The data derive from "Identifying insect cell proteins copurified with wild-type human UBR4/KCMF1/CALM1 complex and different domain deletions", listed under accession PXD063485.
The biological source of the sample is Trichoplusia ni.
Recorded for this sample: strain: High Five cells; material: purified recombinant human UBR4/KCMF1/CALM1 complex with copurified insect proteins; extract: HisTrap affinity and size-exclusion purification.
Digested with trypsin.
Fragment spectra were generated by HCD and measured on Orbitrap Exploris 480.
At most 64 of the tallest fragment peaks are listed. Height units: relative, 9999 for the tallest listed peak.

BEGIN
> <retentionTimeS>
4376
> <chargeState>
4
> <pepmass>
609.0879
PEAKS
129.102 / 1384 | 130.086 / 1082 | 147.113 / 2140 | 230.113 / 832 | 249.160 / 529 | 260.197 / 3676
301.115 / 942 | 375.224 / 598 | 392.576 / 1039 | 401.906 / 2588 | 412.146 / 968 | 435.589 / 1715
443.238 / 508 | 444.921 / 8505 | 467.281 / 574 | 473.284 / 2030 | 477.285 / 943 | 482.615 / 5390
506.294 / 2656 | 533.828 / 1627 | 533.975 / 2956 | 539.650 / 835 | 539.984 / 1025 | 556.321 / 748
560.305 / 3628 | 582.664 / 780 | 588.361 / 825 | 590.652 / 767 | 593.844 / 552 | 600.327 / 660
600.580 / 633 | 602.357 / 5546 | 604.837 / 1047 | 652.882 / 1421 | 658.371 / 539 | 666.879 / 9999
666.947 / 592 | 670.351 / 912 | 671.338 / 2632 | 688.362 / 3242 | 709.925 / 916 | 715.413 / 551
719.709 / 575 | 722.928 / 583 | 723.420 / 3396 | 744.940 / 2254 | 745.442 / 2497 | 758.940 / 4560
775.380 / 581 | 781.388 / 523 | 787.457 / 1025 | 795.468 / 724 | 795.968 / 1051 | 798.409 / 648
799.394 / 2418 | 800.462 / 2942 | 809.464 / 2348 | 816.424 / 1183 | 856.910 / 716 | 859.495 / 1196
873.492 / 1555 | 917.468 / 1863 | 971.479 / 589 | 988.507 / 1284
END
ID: TRGQLIQRLHELATQQGQDLK, probability 99%
Modifications: none
Calculated monoisotopic mass: 2432.3248 Da
Cleavages seen: 14 of 20
Organism: Trichoplusia ni
Observed mass: 2432.322 Da
Residues whose order the peaks leave open: T1-Q4, I6-R8, G17-Q18
Marked peaks: 129.102 = y(1)-18, 130.086 = y(1)-17, 147.113 = y(1), 230.113 = TQ internal, 260.197 = y(2), 301.115 = GQD internal, 375.224 = y(3), 401.906 = b(10)^3+, 443.238 = b(4), 444.921 = b(11)^3+, 477.285 = b(8)^2+, 482.615 = b(12)^3+, 506.294 = b(13)^3+, 533.828 = b(9)^2+, 556.321 = b(5), 560.305 = y(5), 582.664 = b(15)^3+, 593.844 = b(10)-17^2+, 602.357 = b(10)^2+, 604.837 = parent-17^4+, 658.371 = b(11)-17^2+, 666.879 = b(11)^2+, 670.351 = y(6)-18, 671.338 = y(6)-17, 688.362 = y(6), 723.420 = b(12)^2+, 758.940 = b(13)^2+, 798.409 = y(7)-18, 799.394 = y(7)-17, 800.462 = b(14)-18^2+, 809.464 = b(14)^2+, 816.424 = y(7), 873.492 = b(15)^2+, 917.468 = y(8), 971.479 = y(9)-17, 988.507 = y(9)